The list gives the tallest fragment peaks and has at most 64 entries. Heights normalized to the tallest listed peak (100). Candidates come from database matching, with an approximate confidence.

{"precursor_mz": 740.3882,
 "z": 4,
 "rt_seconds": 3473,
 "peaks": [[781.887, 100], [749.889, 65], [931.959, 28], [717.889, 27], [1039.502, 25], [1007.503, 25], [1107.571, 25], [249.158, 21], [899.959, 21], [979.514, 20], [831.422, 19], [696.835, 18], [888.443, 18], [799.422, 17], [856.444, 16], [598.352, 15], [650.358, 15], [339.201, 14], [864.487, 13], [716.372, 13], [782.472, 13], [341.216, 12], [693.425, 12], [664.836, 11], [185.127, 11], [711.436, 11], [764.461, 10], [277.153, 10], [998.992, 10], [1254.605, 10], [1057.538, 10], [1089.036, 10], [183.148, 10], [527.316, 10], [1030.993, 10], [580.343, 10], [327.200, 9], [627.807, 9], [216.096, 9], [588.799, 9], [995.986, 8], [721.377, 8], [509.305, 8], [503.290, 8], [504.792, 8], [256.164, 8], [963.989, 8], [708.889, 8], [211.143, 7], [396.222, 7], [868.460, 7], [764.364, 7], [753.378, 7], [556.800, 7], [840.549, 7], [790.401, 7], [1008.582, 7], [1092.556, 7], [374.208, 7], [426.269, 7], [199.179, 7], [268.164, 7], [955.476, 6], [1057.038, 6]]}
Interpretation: LATAVAALAVSQSNVGITDRPQLAAM(ox)M(ox)AR
Match probability: 99%
PTMs: oxidation on M26 and oxidation on M27
Theoretical neutral mass: 2957.5427 Da
Precursor error: -6.4 ppm
Matched intensity: 66%
Backbone bonds with an ion: 14 of 28
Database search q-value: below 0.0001
Stretches of unproven order: L1-A2, T3-A6, T18-D19, R20-R29
Annotated peaks: 185.127: b2 | 216.096: internal SQ | 256.164: internal AAL | 268.164: b3-H2O | 327.200: internal AALA | 339.201: b4-H2O | 509.305: b6-H2O | 527.316: b6 | 556.800: y10-CH4SO++ | 580.343: b7-H2O | 588.799: y10++ | 598.352: b7 | 664.836: y12-CH4SO++ | 693.425: b8-H2O | 696.835: y12++ | 711.436: b8 | 721.377: y13-CH4SO++ | 749.889: y14-CH4SO++ | 753.378: y13++ | 764.461: b9-H2O | 781.887: y14++ | 782.472: b9 | 799.422: y15-CH4SO++ | 831.422: y15++ | 856.444: y16-CH4SO++ | 888.443: y16++ | 899.959: y17-CH4SO++ | 931.959: y17++ | 963.989: y18-CH4SO++ | 995.986: y18++ | 1007.503: y19-CH4SO++ | 1030.993: y19-NH3++ | 1039.502: y19++ | 1057.038: y20-CH4SO++ | 1057.538: y20-CH4SO++ iso1 | 1089.036: y20++

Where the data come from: Digestion of the proteins employed trypsin. Data were collected with HCD fragmentation on Orbitrap Fusion Lumos.